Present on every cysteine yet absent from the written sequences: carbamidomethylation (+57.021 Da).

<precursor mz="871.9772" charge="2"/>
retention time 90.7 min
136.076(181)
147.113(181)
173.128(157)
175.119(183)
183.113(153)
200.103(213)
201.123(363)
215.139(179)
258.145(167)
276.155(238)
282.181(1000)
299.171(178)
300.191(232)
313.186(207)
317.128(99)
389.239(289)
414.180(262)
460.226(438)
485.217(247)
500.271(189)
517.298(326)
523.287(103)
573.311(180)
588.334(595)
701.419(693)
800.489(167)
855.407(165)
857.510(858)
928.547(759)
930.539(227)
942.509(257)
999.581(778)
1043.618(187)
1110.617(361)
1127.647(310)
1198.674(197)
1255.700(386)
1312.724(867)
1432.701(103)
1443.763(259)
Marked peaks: y1 +K at 147.113, y2 +E at 276.155, y3 +I at 389.239, y4 +Q at 517.298, y5 +A at 588.334, y6 +L at 701.419, y7 +V at 800.489, y8 +G at 857.510, y9 +A at 928.547, y10 +A at 999.581, y11 +Q at 1127.647, y12 +A at 1198.674, y13 +G at 1255.700, y14 +G at 1312.724, y15 +M at 1443.763, b2 +IS at 201.123, b3 +V at 300.191, y2-H2O at 258.145, y4-NH3 at 500.271, y11-NH3 at 1110.617, b2-H2O at 183.113, b3-H2O at 282.181, a2 at 173.128, int(AQ) at 200.103, int(AAGV) at 299.171, int(LAQ) at 313.186, int(MGGA) at 317.128
Possible sequences:
1. ISVMGGAQAAGVLAQIEK - very strong, 99%
Mods: none; Molecular formula: C75H131N21O24S; Calculated mass: 1741.9397 Da; Mass error: +0.1 ppm; Matched intensity: 79%; Cleavages seen: 16 of 17; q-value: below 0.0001; Source protein: methylcrotonoyl-CoA carboxylase (KK1_043445, A0A151QZ09); Position in protein: 463-480
Another precursor seems to contribute: GRDNVGQQINVTCEVQQLLGNNR (3+, m/z 871.44): y1 at 175.119, y4 at 460.226, y5 at 573.311, b8 at 855.407, y8 at 942.509

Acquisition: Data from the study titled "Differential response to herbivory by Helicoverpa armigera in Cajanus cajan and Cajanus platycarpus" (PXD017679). Derived from Cajanus cajan. Conditions of this sample: material: leaf. The protease here was trypsin. The instrument used was Q Exactive HF.